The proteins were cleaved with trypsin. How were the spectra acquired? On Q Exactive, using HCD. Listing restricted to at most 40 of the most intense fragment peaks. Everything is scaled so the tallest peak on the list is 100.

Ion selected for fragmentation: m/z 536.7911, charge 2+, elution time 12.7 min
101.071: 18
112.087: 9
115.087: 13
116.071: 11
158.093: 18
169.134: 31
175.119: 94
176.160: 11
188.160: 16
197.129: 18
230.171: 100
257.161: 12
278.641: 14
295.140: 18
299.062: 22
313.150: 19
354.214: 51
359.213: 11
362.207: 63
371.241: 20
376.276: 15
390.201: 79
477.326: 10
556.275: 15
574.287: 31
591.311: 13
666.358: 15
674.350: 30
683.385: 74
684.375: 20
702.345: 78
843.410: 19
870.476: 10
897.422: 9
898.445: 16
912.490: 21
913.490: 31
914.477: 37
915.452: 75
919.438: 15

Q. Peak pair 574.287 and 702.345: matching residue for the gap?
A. gap=128.058; residue=glutamine (Q); residue mass=128.059

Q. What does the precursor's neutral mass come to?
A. 1071.568 Da, i.e. (m/z − 1.00728) × 2.

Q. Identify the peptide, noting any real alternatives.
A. (tmt)-C(cam)PSQPVR 0.98

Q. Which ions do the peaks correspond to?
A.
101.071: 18 [imm. Q]
112.087: 9 [imm. R-NH3]
115.087: 13 [?]
116.071: 11 [?]
158.093: 18 [y1-NH3]
169.134: 31 [int PV-CO]
175.119: 94 [y1]
176.160: 11 [?]
188.160: 16 [?]
197.129: 18 [int PV]
230.171: 100 [whole tag]
257.161: 12 [y2-NH3]
278.641: 14 [?]
295.140: 18 [int PSQ-H2O]
299.062: 22 [?]
313.150: 19 [int PSQ]
354.214: 51 [y3-NH3]
359.213: 11 [?]
362.207: 63 [a1]
371.241: 20 [y3]
376.276: 15 [?]
390.201: 79 [b1]
477.326: 10 [?]
556.275: 15 [b3-H2O]
574.287: 31 [b3]
591.311: 13 [?]
666.358: 15 [y6-NH3]
674.350: 30 [a4]
683.385: 74 [y6]
684.375: 20 [?]
702.345: 78 [b4]
843.410: 19 [?]
870.476: 10 [?]
897.422: 9 [?]
898.445: 16 [?]
912.490: 21 [?]
913.490: 31 [?]
914.477: 37 [?]
915.452: 75 [?]
919.438: 15 [?]

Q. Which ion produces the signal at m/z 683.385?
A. Peak at m/z 683.385, assigned y6: the last 6 residues (PSQPVR), charge 1+.

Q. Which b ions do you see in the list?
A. b1, b3 and b4.